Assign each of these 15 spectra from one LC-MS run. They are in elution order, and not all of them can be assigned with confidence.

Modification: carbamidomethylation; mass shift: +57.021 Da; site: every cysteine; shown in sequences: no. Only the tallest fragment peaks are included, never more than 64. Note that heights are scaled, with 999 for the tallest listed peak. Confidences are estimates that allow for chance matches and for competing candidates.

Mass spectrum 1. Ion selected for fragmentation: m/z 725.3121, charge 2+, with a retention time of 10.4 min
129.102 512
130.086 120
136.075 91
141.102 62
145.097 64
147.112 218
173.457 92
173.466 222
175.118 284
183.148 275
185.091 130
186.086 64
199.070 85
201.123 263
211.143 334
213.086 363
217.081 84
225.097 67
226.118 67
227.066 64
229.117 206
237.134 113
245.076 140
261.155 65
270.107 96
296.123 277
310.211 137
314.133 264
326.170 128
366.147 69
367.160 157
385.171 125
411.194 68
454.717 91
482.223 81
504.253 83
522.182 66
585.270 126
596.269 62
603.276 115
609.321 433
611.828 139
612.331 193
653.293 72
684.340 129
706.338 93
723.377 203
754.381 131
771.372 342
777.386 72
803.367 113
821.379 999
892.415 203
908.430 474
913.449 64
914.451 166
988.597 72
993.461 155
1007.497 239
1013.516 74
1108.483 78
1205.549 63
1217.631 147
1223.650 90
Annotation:
mz,ion
129.102,y1-H2O+
130.086,y1-NH3+
147.112,y1+
217.081,a2+
226.118,internal-PAG
227.066,b2-H2O+
245.076,b2+
314.133,a3+
385.171,internal-PDTA
411.194,y8++
482.223,internal-PDTAP
596.269,y5+
603.276,y12++
653.293,y6+
803.367,y8-H2O+
821.379,y8+
892.415,y9+
993.461,y10+
1108.483,y11+
1205.549,y12+
Top candidate: EDPDTAPAGTTSCK
Certainty: very high
Mods: only the fixed ones | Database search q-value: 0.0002 | Measured neutral mass: 1448.610 Da | Stretches of unproven order: E1-D2, P7-A8, T10-C13

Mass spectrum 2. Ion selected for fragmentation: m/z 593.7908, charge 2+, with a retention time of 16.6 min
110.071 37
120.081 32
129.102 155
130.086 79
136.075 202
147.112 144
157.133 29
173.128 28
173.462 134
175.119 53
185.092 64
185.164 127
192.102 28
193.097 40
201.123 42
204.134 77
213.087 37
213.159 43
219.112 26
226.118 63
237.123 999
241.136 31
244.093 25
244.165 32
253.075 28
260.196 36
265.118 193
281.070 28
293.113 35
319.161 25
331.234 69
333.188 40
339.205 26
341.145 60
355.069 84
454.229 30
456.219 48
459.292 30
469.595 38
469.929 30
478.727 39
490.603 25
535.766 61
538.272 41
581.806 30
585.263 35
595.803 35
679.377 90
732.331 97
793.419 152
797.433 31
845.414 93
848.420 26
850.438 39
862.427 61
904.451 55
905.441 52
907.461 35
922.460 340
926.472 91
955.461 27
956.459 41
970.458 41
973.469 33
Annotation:
mz,ion
129.102,y1-H2O+
130.086,y1-NH3+
136.075,immonium Y
147.112,y1+
237.123,a2+
244.093,internal-EN
260.196,y2+
265.118,b2+
293.113,internal-YE
331.234,y3+
459.292,y4+
679.377,y6+
793.419,y7+
904.451,y8-H2O+
905.441,y8-NH3+
922.460,y8+
Top candidate: TYENGYQAIK
Certainty: very high
Mods: none | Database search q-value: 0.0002 | Measured neutral mass: 1185.567 Da | Stretches of unproven order: T1-Y2, G5-Y6

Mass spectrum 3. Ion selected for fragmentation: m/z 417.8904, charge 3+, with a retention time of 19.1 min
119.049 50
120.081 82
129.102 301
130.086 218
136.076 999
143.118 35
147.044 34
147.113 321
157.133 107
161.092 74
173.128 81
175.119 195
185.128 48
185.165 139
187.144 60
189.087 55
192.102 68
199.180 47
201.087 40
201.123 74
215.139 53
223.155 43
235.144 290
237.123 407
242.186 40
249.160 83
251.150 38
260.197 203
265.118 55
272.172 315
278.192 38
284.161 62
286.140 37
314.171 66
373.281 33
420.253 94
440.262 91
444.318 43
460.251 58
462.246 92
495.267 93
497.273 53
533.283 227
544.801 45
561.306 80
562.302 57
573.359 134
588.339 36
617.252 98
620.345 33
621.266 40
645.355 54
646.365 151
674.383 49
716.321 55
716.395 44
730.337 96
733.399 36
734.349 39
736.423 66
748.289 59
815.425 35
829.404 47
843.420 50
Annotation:
mz,ion
129.102,y1-H2O+
130.086,y1-NH3+
136.076,immonium Y
147.113,y1+
187.144,y3++
235.144,a2+
242.186,y2-H2O+
260.197,y2+
373.281,y3+
495.267,y8++
544.801,y9++
Top candidate: YVTDRDEILK
Certainty: very high
Mods: none | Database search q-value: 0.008 | Measured neutral mass: 1250.649 Da | Stretches of unproven order: T3-E7

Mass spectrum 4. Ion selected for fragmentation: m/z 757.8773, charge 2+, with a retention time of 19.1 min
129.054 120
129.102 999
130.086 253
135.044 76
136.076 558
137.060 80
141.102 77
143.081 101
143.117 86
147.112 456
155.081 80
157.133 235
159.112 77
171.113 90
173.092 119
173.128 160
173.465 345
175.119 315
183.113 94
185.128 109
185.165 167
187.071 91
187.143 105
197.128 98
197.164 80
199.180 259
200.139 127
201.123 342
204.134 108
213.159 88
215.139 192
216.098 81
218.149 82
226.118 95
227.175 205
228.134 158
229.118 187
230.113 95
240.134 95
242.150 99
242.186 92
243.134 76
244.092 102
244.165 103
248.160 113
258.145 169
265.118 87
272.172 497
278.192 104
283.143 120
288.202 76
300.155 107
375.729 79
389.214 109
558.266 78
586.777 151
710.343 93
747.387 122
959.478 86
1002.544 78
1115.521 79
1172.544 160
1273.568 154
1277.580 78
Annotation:
mz,ion
129.102,y1-H2O+
130.086,y1-NH3+
136.076,immonium Y
147.112,y1+
242.186,b2+
258.145,y2-NH3+
389.214,y3+
1273.568,y11+
Top candidate: KLGYYDESGINQK
Certainty: high
Mods: none | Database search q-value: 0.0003 | Measured neutral mass: 1513.740 Da | Stretches of unproven order: K1-L2, G3-I10, N11-Q12

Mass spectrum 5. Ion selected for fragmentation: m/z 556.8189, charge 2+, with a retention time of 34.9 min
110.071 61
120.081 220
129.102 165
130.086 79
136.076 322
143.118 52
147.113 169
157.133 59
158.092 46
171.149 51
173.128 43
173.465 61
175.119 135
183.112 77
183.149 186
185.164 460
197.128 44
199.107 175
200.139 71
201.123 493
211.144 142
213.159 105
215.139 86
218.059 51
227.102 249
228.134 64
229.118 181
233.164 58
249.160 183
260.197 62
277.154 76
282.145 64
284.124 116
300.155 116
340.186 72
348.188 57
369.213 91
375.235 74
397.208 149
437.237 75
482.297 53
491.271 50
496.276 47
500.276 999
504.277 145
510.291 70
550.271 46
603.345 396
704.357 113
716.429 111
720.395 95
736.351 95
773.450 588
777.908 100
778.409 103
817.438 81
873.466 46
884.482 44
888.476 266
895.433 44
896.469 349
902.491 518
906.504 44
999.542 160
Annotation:
mz,ion
158.092,y1-NH3+
173.128,internal-TV-CO
175.119,y1+
183.112,internal-TV-H2O
183.149,a2+
185.164,internal-IV-CO
199.107,internal-PE-CO
201.123,internal-TV
211.144,b2+
213.159,internal-IV
227.102,internal-PE
229.118,internal-VE
282.145,internal-EGI-H2O
284.124,internal-PEG
300.155,internal-EGI
340.186,b3+
369.213,a4+
375.235,y3+
397.208,b4+
482.297,a5+
491.271,y9-H2O++
496.276,internal-PEGIV
500.276,y9++
504.277,y4+
510.291,b5+
603.345,y5+
716.429,y6+
720.395,b7-H2O+
773.450,y7+
884.482,y8-H2O+
902.491,y8+
999.542,y9+
Top candidate: LPEGIVETVR
Certainty: very high
Mods: none | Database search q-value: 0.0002 | Measured neutral mass: 1111.623 Da | Stretches of unproven order: T8-V9

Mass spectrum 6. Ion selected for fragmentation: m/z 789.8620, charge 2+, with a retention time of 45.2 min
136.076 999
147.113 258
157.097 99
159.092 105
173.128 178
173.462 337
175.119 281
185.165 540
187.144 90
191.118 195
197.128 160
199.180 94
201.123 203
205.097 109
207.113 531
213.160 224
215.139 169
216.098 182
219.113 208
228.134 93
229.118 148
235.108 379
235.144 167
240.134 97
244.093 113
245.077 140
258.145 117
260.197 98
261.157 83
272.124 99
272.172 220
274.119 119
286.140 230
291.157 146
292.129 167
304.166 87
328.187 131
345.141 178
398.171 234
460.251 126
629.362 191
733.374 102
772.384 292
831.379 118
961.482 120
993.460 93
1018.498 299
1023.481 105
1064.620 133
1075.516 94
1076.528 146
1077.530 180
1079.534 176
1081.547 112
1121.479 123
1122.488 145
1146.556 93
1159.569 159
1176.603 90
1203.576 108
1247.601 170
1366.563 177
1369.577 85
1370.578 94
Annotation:
mz,ion
147.113,y1+
159.092,immonium W
185.165,a2+
213.160,b2+
258.145,y2-H2O+
328.187,b3+
993.460,y8+
1122.488,y9+
1366.563,y11+
Top candidate: IVDEESSWDELEK
Certainty: high
Mods: none | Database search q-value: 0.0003 | Measured neutral mass: 1577.709 Da | Stretches of unproven order: I1-V2, S6-E12

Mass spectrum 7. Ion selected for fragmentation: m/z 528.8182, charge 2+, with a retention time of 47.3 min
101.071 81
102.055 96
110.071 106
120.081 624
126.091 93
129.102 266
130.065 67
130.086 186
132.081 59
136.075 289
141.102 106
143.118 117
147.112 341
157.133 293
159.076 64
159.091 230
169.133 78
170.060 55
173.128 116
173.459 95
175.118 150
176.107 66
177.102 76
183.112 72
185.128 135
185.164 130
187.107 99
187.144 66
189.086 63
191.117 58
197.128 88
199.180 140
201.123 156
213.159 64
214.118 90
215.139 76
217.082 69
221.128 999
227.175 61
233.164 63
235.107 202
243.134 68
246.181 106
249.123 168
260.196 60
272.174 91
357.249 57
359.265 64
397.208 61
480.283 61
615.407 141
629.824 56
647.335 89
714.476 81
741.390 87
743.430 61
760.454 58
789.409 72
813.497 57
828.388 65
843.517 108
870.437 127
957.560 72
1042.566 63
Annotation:
mz,ion
102.055,immonium E
129.102,y1-H2O+
130.086,y1-NH3+
147.112,y1+
214.118,b2+
260.196,y2+
615.407,y5+
714.476,y6+
843.517,y7+
957.560,y8+
Top candidate: VNEVLEIIK
Certainty: high
Mods: none | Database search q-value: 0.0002 | Measured neutral mass: 1055.622 Da | Stretches of unproven order: L5-I7

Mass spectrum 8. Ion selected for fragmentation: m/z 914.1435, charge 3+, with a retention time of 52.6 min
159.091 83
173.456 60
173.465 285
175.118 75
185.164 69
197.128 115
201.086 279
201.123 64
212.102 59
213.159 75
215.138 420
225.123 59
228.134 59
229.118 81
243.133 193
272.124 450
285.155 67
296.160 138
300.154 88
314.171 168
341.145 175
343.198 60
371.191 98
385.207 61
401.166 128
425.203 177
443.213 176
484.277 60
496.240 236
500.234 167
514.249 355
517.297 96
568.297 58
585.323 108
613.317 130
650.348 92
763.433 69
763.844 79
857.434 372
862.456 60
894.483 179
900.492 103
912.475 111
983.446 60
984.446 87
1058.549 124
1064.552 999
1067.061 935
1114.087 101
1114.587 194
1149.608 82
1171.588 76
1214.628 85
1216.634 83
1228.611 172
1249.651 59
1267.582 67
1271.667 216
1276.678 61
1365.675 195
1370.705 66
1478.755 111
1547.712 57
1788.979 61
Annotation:
mz,ion
185.164,internal-LV-CO
197.128,internal-VP
201.086,internal-AE
212.102,internal-PN
213.159,internal-LV
215.138,a2+
225.123,b2-H2O+
243.133,b2+
272.124,internal-AEA
296.160,b3-H2O+
300.154,internal-EAV
314.171,b3+
341.145,internal-PNE
371.191,internal-QIE
385.207,internal-IAEA
425.203,b4-H2O+
443.213,b4+
496.240,b5-H2O+
514.249,b5+
517.297,y4+
585.323,a6+
613.317,b6+
650.348,internal-PNEPLV
857.434,y7+
894.483,y17++
1064.552,y20++
1114.087,y21++
1114.587,y21++ M+1
1149.608,y22++
1171.588,y11+
1228.611,y12+
1249.651,y24++
1365.675,y13+
1370.705,precursor++
1478.755,y14+
Top candidate: EIAEAVPNEPLVLHGGSGIPQDQIEK
Certainty: very high
Mods: none | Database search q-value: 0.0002 | Measured neutral mass: 2739.409 Da | Stretches of unproven order: E1-I2, P7-E9, P10-V12, G16-I19, P20-D22, Q23-K26

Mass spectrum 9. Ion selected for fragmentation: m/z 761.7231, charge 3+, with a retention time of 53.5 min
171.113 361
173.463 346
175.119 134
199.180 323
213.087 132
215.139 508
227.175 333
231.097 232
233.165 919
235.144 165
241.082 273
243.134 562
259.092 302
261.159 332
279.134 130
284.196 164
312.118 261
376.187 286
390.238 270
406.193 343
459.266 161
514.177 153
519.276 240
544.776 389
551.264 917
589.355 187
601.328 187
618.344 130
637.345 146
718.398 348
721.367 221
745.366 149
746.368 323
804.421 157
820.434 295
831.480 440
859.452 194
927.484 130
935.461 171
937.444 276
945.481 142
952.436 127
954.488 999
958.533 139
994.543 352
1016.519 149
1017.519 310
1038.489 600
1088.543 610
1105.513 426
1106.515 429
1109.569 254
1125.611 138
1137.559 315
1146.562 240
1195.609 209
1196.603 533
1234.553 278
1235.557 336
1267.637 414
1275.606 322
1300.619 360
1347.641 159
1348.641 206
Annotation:
mz,ion
233.165,a2+
261.159,b2+
376.187,b3+
544.776,y9++
721.367,internal-PPLHEF
820.434,b7+
945.481,y16-H2O++
954.488,y16++
1088.543,y9+
1195.609,b10+
Top candidate: FLDPPLHEFVPTEEEDIKK
Certainty: low
Measured neutral mass: 2282.147 Da

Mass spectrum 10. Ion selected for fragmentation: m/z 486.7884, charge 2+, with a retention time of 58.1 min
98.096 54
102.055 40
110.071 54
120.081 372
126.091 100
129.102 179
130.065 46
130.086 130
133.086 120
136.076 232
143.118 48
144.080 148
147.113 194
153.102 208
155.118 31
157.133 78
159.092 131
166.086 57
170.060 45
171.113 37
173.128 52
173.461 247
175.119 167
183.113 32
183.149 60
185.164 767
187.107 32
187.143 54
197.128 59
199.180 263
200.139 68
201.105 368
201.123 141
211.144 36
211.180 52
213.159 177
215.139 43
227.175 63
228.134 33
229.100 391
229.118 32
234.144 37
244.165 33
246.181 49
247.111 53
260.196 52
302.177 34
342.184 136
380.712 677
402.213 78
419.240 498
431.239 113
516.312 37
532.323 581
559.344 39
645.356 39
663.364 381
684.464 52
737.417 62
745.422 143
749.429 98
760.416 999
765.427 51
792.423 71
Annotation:
mz,ion
120.081,immonium F
175.119,y1+
183.149,internal-IP-CO
185.164,a2+
201.105,internal-PM-CO
211.144,internal-IP
213.159,b2+
229.100,internal-PM
342.184,internal-IPM
380.712,y6++
402.213,y3-NH3+
419.240,y3+
532.323,y4+
663.364,y5+
760.416,y6+
Top candidate: VIPMLPFR
Certainty: very high
Mods: none | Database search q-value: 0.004 | Measured neutral mass: 971.562 Da | Stretches of unproven order: V1-I2, P6-F7

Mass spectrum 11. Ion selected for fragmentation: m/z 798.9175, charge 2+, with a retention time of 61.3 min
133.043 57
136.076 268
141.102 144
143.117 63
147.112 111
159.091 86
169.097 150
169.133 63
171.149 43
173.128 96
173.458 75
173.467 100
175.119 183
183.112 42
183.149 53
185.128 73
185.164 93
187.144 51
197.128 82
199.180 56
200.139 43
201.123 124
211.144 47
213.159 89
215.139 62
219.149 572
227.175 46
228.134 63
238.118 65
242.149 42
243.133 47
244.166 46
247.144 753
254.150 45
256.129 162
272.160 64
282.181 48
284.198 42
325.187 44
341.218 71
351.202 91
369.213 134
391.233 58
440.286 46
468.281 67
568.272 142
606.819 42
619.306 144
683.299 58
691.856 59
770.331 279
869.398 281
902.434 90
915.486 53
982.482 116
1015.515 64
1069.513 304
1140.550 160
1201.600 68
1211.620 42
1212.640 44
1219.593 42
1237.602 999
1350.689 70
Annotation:
mz,ion
136.076,immonium Y
141.102,internal-PA-CO
169.097,internal-PA
173.128,internal-SL-CO
175.119,y1+
183.112,internal-SL-H2O
183.149,internal-IP-CO
185.164,internal-LV-CO
201.123,internal-SL
211.144,internal-IP
213.159,internal-LV
219.149,a2+
238.118,internal-PAS-H2O
247.144,b2+
254.150,internal-ASL-H2O
256.129,internal-PAS
272.160,internal-ASL
282.181,internal-IPA
369.213,internal-IPAS
468.281,internal-PASLV
568.272,y4+
619.306,y11++
683.299,y5+
770.331,y6+
869.398,y7+
982.482,y8+
1069.513,y9+
1140.550,y10+
1219.593,y11-H2O+
1237.602,y11+
1350.689,y12+
Top candidate: VFIPASLVSDTYER
Certainty: very high
Mods: none | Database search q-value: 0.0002 | Measured neutral mass: 1595.820 Da | Stretches of unproven order: V1-F2, T11-E13

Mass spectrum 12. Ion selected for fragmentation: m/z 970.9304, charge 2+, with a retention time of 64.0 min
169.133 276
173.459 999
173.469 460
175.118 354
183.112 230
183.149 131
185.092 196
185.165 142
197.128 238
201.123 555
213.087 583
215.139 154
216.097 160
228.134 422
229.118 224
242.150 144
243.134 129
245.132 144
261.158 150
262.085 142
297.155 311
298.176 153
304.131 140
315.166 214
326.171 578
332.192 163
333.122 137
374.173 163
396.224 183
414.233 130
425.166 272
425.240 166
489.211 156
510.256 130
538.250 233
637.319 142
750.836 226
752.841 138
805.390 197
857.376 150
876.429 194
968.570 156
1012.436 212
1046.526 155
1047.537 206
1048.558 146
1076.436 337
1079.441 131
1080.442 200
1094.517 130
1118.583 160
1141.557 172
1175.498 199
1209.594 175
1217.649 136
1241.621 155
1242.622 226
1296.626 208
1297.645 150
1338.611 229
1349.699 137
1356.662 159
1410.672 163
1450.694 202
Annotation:
mz,ion
201.123,a2+
229.118,b2+
261.158,y2+
298.176,a3+
304.131,internal-VGM[+15.9949]
315.166,y3-NH3+
326.171,b3+
332.192,y3+
425.166,internal-PDPD
425.240,internal-PDLV
510.256,a5+
538.250,b5+
637.319,internal-PDPDLV
750.836,y13++
1012.436,y9-CH4SO+
1076.436,y9+
1175.498,y10+
Top candidate: EVPDPDLVGM[+15.9949]FYDDANK
Certainty: high
Mods: oxidation on M10 | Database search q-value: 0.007 | Measured neutral mass: 1939.846 Da | Stretches of unproven order: E1-V2, D6-L7, G9-D14, N16-K17

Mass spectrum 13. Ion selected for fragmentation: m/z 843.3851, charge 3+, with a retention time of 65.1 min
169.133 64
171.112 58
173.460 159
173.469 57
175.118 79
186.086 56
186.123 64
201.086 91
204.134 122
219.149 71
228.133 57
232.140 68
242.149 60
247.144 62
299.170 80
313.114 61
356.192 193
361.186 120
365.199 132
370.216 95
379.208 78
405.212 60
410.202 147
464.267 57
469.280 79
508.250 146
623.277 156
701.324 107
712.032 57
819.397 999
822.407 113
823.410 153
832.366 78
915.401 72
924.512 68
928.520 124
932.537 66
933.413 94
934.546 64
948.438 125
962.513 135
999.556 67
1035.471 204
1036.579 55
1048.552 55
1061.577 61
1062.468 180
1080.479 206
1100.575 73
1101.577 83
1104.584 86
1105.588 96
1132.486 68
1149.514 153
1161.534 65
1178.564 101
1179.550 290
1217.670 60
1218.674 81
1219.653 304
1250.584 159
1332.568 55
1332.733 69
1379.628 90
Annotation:
mz,ion
171.112,internal-VA
175.118,y1+
201.086,internal-AE
219.149,internal-FV-CO
232.140,y2+
247.144,internal-FV
379.208,y3+
410.202,y7++
508.250,y4+
623.277,y5+
701.324,b6+
819.397,y7+
832.366,b7+
915.401,b8-H2O+
933.413,b8+
948.438,y8+
1035.471,y9+
1062.468,b9-H2O+
1080.479,b9+
1132.486,y10-NH3+
1149.514,y10+
1161.534,b10-H2O+
1179.550,b10+
1250.584,b11+
1332.568,y12-NH3+
1379.628,b12+
Top candidate: EGTYHIMTFVAENSEPVDEFGR
Certainty: very high
Mods: none | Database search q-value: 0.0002 | Measured neutral mass: 2527.133 Da | Stretches of unproven order: E1-I6, P16-V17

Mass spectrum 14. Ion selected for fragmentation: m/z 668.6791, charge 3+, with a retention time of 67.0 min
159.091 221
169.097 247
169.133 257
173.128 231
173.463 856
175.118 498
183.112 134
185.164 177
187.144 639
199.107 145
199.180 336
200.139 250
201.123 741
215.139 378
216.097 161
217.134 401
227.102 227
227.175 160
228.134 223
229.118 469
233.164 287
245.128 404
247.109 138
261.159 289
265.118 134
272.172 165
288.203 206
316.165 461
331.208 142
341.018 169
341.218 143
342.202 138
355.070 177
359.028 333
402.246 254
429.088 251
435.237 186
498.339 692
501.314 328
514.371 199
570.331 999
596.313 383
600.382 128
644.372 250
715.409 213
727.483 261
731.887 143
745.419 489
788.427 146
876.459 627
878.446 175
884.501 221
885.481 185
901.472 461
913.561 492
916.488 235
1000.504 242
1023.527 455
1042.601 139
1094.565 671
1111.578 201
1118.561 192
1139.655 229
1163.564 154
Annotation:
mz,ion
175.118,y1+
217.134,a2+
245.128,b2+
331.208,y3+
402.246,y4+
501.314,y5+
600.382,y6+
715.409,y7+
901.472,y9+
Top candidate: LMGEFLVNAQGEDVVAGVR
Certainty: high
Mods: none | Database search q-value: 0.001 | Measured neutral mass: 2003.015 Da | Stretches of unproven order: L1-M2, G3-Q10, G11-E12, G17-V18

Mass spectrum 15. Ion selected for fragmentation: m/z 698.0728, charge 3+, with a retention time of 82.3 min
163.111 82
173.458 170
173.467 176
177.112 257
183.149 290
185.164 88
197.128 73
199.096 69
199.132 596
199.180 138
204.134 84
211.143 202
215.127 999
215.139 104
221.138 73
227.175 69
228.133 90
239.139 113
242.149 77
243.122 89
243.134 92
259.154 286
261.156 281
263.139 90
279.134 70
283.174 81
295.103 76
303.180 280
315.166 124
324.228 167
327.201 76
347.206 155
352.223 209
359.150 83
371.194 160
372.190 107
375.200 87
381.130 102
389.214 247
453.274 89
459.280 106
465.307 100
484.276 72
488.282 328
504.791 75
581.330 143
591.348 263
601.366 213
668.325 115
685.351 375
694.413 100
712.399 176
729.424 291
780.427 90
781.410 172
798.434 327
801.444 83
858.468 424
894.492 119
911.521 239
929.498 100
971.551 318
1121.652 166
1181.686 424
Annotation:
mz,ion
183.149,internal-LP-CO
199.180,internal-IL-CO
204.134,y2+
211.143,internal-LP
215.139,internal-EI-CO
227.175,internal-IL
228.133,internal-NI
242.149,internal-IQ
243.134,internal-EI
261.156,y3+
315.166,b3+
324.228,internal-ILP
371.194,internal-IQE
372.190,y4-NH3+
389.214,y4+
484.276,internal-IQEI
488.282,y5+
581.330,internal-PLLEQ
591.348,y11++
601.366,y6+
668.325,b6-NH3+
685.351,b6+
694.413,internal-PLLEQI
712.399,y7-NH3+
729.424,y7+
780.427,b7-H2O+
781.410,b7-NH3+
798.434,b7+
858.468,y8+
894.492,b8-NH3+
911.521,b8+
971.551,y9+
1121.652,b10+
1181.686,y11+
Top candidate: ISNIQEILPLLEQIVQGGK
Certainty: very high
Mods: none | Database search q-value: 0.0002 | Measured neutral mass: 2091.197 Da | Stretches of unproven order: I1-N3, I4-E6, P9-L10, G18-K19

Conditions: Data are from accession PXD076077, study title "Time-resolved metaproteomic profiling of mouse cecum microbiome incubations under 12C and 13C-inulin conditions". The digest was prepared with trypsin. Instrument: Orbitrap Fusion; fragmentation: HCD.